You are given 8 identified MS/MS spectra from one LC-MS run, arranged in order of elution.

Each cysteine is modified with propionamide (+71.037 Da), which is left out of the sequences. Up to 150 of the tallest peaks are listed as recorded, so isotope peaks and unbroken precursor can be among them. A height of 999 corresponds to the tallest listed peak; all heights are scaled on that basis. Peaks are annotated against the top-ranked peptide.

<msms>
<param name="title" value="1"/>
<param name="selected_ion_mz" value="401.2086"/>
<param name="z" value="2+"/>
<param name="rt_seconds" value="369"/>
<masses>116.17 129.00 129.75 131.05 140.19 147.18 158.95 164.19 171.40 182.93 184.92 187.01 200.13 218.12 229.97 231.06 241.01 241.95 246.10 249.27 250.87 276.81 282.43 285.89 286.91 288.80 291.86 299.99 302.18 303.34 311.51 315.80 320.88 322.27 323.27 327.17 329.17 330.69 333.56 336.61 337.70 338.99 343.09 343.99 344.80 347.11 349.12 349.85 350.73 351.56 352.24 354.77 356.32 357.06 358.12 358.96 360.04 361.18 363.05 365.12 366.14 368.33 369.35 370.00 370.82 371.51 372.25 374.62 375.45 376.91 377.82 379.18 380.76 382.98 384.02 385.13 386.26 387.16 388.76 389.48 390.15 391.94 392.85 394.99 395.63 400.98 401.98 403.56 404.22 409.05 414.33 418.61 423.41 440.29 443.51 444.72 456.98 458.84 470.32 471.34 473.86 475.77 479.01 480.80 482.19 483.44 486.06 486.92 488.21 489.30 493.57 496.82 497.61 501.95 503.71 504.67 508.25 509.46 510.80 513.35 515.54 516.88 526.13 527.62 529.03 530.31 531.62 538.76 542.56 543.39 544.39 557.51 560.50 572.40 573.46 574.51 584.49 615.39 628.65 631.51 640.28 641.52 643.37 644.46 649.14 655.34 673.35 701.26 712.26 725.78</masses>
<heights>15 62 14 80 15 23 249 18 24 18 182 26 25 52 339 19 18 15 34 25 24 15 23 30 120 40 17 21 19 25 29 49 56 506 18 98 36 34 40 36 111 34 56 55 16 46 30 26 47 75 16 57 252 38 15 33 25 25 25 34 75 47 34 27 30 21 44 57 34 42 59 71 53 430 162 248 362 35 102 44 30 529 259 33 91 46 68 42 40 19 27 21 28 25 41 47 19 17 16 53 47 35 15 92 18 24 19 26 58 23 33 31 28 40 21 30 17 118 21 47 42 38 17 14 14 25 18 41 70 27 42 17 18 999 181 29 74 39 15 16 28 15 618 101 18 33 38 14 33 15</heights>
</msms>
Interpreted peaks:
246.10 y2 +VK
572.40 y6
286.91 y6 2+
643.37 y7 +A
322.27 y7 2+
158.95 b2 +SA
229.97 b3 +A
327.17 b4 +P
655.34 b8
131.05 a2
391.94 p-H2O 2+
573.46 y6 iso1
644.46 y7 iso1
Sequence: SAAPGGDVK 95%
Calculated mass: 800.4028 Da
Bonds covered: 5 of 8
From protein: Large ribosomal subunit protein uL14 (rplN, A0A4P9C879)
Organism: Eubacterium maltosivorans
Order taken from the database: S1-A2, G5-D7

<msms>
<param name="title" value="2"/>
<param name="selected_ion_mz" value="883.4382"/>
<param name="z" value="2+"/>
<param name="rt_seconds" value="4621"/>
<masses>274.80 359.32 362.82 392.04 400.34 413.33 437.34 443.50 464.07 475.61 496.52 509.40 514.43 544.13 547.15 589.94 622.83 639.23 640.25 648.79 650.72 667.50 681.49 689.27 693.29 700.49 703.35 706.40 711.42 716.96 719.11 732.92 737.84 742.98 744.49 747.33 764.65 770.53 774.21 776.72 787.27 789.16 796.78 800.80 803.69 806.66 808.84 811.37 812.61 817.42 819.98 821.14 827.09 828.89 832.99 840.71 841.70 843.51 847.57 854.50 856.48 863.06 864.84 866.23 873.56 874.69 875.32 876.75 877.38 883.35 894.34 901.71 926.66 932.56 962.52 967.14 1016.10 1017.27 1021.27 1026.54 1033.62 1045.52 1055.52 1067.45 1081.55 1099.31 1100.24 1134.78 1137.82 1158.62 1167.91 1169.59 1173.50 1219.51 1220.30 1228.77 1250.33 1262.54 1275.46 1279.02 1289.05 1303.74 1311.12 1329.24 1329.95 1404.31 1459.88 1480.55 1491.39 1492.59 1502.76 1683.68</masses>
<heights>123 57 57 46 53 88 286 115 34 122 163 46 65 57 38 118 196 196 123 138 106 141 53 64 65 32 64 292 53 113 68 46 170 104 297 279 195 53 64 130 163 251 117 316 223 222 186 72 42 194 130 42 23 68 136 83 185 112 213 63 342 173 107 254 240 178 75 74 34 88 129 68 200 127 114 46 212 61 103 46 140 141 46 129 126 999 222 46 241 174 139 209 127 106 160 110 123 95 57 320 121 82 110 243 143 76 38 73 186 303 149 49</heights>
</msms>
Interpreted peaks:
547.15 y5
703.35 y7 +GV
774.21 y8 +A
873.56 y9 +V
1099.31 y11 +PE
1228.77 y12 +E
1492.59 y14 +YT
1219.51 b11
856.48 y9-NH3
1081.55 y11-H2O
875.32 b7-H2O
1045.52 b9-H2O
639.23 a5
437.34 b3 or y9 2+
1100.24 y11 iso1
Sequence: CVYTEPEVAGVGLTEK 99%
Calculated mass: 1764.8604 Da
Bonds covered: 7 of 15
From protein: Dihydrolipoyl dehydrogenase (lpdA, A0A4P9CBA1)
Organism: Eubacterium maltosivorans
Order taken from the database: C1-V2, Y3-T4, P6-E7, G10-V11, G12-K16

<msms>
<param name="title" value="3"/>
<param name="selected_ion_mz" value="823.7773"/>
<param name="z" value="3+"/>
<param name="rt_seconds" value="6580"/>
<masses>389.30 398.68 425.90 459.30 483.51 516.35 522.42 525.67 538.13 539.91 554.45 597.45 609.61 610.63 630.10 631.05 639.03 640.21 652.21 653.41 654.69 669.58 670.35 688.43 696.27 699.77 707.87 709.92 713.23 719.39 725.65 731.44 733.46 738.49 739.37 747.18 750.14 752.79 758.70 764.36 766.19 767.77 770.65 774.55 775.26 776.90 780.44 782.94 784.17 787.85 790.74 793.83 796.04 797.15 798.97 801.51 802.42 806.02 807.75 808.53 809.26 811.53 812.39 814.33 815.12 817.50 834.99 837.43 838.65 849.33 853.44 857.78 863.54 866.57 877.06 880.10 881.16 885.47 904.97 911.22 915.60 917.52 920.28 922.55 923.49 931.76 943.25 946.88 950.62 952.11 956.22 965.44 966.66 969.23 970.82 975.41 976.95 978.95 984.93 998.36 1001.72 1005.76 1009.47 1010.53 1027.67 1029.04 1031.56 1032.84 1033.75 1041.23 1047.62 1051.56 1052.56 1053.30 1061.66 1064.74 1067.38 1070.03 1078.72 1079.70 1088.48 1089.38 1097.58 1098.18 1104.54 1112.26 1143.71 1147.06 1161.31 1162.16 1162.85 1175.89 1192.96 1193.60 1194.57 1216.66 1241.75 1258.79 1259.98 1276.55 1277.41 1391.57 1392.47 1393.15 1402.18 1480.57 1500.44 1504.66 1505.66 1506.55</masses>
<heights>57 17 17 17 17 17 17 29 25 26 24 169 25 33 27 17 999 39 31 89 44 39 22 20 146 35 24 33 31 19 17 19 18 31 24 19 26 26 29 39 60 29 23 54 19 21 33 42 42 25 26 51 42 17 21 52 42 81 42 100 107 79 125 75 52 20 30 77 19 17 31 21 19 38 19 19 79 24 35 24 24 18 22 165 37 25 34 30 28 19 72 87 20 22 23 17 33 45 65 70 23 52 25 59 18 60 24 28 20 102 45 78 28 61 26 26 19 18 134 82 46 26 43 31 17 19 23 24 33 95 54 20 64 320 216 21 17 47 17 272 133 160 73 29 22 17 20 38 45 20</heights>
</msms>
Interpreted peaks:
389.30 y3 +LEK
764.36 y6 +DFL
922.55 y8 +SA
1051.56 y9 +E
1276.55 y11 +PQ
639.03 y11 2+
1391.57 y12 +D
696.27 y12 2+
1504.66 y13 +L
738.49 b8
837.43 b9 +V
965.44 b10 +Q
1078.72 b11 +L
1193.60 b12 +D
597.45 b12 2+
1041.23 b20 2+
1162.16 b22 2+ +LE
923.49 y8 iso1
1052.56 y9 iso1
1079.70 b11 iso1
1194.57 b12 iso1
1277.41 y11 iso1
1392.47 y12 iso1
Sequence: ALKPAGTVVQLDPQESADFLLEK 99%
Calculated mass: 2468.3163 Da
Bonds covered: 10 of 22
From protein: Electron transfer flavoprotein small subunit (CPZ25_015215, A0A4P9CAI9)
Organism: Eubacterium maltosivorans
Order taken from the database: A1-V8, P13-Q14, S16-A17, D18-L20, L21-E22

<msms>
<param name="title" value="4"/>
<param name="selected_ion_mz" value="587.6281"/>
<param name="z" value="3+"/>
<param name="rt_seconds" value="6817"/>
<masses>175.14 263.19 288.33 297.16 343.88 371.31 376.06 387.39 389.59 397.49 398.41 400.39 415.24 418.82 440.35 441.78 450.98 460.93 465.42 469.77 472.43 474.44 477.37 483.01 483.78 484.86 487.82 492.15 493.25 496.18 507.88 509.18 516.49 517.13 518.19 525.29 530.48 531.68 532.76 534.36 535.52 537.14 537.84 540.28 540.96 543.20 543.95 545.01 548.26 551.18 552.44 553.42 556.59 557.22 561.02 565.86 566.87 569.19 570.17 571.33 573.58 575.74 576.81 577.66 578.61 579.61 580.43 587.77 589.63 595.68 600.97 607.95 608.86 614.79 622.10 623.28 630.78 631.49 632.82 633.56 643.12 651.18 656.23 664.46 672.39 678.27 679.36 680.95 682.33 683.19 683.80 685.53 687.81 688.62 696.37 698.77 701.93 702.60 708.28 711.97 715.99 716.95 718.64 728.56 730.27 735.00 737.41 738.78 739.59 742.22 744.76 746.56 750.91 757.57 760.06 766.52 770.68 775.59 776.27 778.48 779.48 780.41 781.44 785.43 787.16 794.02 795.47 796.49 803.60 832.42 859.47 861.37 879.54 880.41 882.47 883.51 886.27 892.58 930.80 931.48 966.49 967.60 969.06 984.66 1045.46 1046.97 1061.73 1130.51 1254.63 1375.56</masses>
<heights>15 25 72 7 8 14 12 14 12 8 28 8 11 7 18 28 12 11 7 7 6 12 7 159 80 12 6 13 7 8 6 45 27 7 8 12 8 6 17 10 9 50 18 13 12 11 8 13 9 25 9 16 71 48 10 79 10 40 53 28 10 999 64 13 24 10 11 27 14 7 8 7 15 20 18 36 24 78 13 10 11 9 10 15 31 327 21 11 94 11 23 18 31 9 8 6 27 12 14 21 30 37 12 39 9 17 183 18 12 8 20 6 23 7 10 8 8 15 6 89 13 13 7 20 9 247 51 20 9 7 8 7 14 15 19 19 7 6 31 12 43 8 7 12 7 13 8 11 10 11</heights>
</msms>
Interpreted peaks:
288.33 y2 +LR
516.49 y4 +EV
778.48 y6 +FD
569.19 b5
682.33 b6 +L
795.47 b7 +I
398.41 b7 2+
441.78 b8 2+ +S
565.86 b10 2+ +TF
623.28 b11 2+ +D
687.81 b12 2+ +E
737.41 b13 2+ +V
794.02 b14 2+ +L
728.56 b13-H2O 2+
683.19 b6 iso1
779.48 y6 iso1
796.49 b7 iso1
Sequence: HTNESLISTFDEVLR 99%
Calculated mass: 1759.8741 Da
Bonds covered: 10 of 14
From protein: Toxic anion resistance protein (CPZ25_000255, A0A4P9C3D2)
Organism: Eubacterium maltosivorans
Order taken from the database: H1-S5

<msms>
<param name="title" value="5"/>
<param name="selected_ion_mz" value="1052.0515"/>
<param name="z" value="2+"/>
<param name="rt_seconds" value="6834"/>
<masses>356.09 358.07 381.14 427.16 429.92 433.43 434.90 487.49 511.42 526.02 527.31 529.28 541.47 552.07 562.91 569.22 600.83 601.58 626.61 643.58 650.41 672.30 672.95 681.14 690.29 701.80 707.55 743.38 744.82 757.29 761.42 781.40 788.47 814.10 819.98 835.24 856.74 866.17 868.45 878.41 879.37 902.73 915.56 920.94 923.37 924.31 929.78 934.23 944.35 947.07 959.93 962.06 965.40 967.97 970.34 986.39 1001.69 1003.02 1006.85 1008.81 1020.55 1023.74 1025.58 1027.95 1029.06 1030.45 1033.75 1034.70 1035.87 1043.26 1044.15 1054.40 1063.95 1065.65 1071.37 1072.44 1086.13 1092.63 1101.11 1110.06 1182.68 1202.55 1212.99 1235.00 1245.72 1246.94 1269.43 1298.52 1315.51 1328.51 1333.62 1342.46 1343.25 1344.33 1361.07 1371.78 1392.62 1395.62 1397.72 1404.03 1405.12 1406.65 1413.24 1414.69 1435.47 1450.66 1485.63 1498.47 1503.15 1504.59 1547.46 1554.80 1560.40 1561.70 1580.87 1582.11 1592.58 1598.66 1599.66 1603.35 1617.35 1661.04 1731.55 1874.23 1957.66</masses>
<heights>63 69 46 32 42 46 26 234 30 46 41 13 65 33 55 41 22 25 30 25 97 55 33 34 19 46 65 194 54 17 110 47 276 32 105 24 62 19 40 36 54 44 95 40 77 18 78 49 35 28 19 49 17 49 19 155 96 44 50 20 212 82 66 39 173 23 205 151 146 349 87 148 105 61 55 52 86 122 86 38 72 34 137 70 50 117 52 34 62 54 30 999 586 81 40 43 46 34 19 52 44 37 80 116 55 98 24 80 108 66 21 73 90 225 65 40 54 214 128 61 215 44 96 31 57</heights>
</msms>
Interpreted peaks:
487.49 y4
788.47 y7 +STL
1245.72 y12
1342.46 y13 +P
707.55 y14 2+ +A
761.42 b7
915.56 b9 +PG
1202.55 b12 +SSI
427.16 b4-NH3
743.38 b7-H2O
1043.26 p-H2O 2+
Sequence: QTVDVFAPGSSILSTLPNEK 90%
Calculated mass: 2102.0895 Da
Bonds covered: 7 of 19
From protein: Peptidase S8/S53 domain-containing protein (CPZ25_008080, A0A4P9C6Z9)
Organism: Eubacterium maltosivorans
Order taken from the database: Q1-F6, S10-I12, S14-L16, P17-K20

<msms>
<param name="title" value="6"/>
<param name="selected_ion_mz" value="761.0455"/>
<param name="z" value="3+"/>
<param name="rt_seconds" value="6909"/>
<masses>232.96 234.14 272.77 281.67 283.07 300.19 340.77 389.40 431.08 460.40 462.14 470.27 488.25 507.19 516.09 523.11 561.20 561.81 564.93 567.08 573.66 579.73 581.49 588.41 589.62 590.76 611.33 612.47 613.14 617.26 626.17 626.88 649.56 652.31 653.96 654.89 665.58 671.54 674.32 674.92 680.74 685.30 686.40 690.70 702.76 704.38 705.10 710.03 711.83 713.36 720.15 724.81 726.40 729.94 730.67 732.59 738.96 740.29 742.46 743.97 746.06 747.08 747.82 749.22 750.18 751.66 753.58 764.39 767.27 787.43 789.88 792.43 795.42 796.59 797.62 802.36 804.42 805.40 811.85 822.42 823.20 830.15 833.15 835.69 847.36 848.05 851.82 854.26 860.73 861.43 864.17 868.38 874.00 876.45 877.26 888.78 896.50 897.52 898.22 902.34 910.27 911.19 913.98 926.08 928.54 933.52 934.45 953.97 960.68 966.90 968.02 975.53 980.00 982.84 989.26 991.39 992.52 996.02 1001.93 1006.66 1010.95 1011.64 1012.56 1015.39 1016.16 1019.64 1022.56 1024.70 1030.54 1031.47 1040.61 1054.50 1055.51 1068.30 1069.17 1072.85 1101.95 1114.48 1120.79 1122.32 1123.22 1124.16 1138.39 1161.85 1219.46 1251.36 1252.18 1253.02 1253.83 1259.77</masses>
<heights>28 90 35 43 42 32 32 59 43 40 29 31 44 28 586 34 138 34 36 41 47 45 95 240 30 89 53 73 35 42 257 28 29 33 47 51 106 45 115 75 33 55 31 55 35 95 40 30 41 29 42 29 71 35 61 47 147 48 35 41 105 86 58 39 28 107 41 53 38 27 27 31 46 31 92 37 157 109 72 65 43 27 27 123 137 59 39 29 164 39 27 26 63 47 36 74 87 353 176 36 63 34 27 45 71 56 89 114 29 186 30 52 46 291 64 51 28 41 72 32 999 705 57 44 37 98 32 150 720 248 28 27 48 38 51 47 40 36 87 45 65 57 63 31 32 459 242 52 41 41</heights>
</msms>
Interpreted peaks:
234.14 y2 +SK
462.14 y4 +ID
561.20 y5 +V
674.32 y6 +I
805.40 y7 +M
876.45 y8 +A
933.52 y9 +G
1030.54 y10 +P
516.09 y10 2+
581.49 y11 2+ +M
897.52 y16 2+
953.97 y17 2+ +I
982.84 y18 2+ +G
1010.95 y19 2+ +G
488.25 b5
617.26 b6 +E
991.39 b9 +DMK
1251.36 b11 +EM
626.17 b11 2+
738.96 b14 2+ +PGA
804.42 b15 2+ +M
860.73 b16 2+ +I
966.90 b18 2+ +VI
1024.70 b19 2+ +D
992.52 b9 iso1
1031.47 y10 iso1
1252.18 b11 iso1
Sequence: FLGGIEDMKEMPGAMIVIDSK 99%
Calculated mass: 2280.1204 Da
Bonds covered: 16 of 20
From protein: Small ribosomal subunit protein uS2 (rpsB, A0A2A5TA28)
Organism: Eubacterium maltosivorans
Order taken from the database: F1-L2, D7-K9, S20-K21

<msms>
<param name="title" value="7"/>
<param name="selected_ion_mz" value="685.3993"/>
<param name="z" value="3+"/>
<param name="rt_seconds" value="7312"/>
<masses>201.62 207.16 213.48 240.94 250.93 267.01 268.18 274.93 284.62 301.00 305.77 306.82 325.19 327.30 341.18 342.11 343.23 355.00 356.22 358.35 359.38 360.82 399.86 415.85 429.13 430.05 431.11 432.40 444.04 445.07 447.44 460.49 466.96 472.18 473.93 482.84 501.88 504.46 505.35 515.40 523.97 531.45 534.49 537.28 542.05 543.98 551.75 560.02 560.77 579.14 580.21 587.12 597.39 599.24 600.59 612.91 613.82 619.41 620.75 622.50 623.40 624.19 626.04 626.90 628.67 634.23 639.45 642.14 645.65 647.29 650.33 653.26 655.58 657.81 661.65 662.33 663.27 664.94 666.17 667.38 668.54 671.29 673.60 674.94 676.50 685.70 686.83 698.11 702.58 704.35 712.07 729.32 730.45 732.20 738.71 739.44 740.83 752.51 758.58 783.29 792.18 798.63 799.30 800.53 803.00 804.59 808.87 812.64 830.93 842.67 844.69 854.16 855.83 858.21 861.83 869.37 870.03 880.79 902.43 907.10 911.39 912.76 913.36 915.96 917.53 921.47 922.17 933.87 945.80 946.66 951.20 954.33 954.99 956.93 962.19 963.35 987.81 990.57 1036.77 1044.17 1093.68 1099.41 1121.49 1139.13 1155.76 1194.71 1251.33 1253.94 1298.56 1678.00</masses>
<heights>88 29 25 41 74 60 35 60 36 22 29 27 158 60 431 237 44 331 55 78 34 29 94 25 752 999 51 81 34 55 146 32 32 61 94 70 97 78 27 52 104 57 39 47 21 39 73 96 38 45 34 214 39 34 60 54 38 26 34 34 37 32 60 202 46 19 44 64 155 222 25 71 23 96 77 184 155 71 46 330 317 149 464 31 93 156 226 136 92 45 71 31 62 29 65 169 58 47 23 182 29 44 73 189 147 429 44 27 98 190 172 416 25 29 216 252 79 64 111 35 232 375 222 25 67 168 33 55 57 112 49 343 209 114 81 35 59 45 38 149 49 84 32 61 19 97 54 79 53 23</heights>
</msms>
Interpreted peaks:
447.44 y4
842.67 y17 2+
921.47 y19 2+ +GT
472.18 b5
739.44 b8 +PGL
662.33 b14 2+
804.59 b17 2+ +TAL
861.83 b18 2+ +N
911.39 b19 2+ +V
954.33 b20 2+ +S
912.76 y19-H2O 2+
Sequence: VIGTTPGLNLTAIATALNVSK 98%
Calculated mass: 2053.1783 Da
Bonds covered: 9 of 20
From protein: HTH marR-type domain-containing protein (CPZ25_016535, A0A4P9CB43)
Organism: Eubacterium maltosivorans
Order taken from the database: V1-I2, G3-T4, P6-L8, N9-A14, T15-L17

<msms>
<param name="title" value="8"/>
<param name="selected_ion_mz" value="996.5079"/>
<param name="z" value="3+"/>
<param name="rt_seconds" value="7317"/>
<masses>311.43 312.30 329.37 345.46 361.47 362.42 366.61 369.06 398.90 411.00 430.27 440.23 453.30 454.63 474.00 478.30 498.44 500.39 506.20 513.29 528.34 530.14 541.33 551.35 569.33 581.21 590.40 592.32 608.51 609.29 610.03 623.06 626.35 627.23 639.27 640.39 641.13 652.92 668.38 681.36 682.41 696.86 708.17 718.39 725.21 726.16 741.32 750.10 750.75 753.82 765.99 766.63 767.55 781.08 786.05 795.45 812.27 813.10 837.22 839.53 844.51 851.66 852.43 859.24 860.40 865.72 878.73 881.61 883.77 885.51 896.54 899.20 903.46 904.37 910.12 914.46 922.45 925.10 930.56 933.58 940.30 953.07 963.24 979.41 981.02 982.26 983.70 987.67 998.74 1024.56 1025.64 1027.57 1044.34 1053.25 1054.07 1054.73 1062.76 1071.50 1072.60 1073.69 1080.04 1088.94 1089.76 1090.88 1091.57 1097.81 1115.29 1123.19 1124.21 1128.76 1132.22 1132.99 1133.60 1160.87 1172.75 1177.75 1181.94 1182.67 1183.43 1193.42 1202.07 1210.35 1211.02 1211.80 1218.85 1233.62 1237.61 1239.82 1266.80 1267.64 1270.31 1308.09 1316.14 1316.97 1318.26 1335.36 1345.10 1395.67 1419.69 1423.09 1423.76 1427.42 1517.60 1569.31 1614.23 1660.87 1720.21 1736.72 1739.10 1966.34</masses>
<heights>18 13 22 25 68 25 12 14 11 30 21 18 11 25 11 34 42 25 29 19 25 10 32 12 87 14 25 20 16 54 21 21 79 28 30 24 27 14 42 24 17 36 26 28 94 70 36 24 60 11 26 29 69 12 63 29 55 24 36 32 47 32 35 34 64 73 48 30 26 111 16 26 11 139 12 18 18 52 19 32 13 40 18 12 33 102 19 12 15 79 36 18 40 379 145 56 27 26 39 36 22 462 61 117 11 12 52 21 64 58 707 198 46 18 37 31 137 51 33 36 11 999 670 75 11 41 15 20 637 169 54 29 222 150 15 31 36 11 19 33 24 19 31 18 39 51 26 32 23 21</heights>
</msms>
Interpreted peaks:
981.02 y17 2+
1053.25 y19 2+ +GS
1088.94 y20 2+ +A
1132.22 y21 2+ +S
1181.94 y22 2+ +V
1210.35 y23 2+ +G
1266.80 y24 2+ +L
1316.14 y25 2+ +V
569.33 b6
626.35 b7 +G
982.26 b20 2+
627.23 b7 iso1
Sequence: AADVVLGVSAGSIEELHDTVEKIEASGYK 99%
Calculated mass: 2986.5135 Da
Bonds covered: 9 of 28
From protein: Acetyl-CoA synthase subunit gamma (CPZ25_018695, A0A4V1GMH0)
Organism: Eubacterium maltosivorans
Order taken from the database: A1-V4, G11-S12, I13-V20, E21-K29

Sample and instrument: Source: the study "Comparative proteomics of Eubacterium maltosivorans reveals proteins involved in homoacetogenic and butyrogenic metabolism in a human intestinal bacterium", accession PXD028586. Source organism: Eubacterium maltosivorans. Experimental condition: material: cells; time: late exponential phase. Digestion: trypsin. Instrument used: LTQ Orbitrap. Fragmentation used: CID. The fragment scans are low resolution (about ±0.5 m/z).